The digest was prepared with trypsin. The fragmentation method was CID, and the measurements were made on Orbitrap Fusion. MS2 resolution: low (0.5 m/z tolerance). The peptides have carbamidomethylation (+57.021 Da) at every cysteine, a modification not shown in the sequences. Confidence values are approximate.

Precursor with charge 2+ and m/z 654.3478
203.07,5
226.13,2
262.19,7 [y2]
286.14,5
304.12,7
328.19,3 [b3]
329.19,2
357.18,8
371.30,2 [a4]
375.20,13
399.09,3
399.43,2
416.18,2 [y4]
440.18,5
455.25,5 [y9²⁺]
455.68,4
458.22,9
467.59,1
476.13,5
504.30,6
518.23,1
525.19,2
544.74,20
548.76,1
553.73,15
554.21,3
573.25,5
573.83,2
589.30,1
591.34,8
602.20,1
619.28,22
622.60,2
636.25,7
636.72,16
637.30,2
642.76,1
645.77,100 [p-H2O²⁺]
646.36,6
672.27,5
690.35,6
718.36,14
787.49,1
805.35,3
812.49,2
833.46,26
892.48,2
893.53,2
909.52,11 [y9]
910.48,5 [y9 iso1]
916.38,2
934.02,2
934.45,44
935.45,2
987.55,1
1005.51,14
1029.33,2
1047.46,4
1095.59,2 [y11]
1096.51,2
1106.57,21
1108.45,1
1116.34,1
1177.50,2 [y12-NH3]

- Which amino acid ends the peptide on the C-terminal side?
  R = arginine.

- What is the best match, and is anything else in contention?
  {"LVDAPPEAVGPSR": "95%"}

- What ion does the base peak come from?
  m/z 645.77 is assigned as p-H2O²⁺, that is, the whole peptide after loss of water.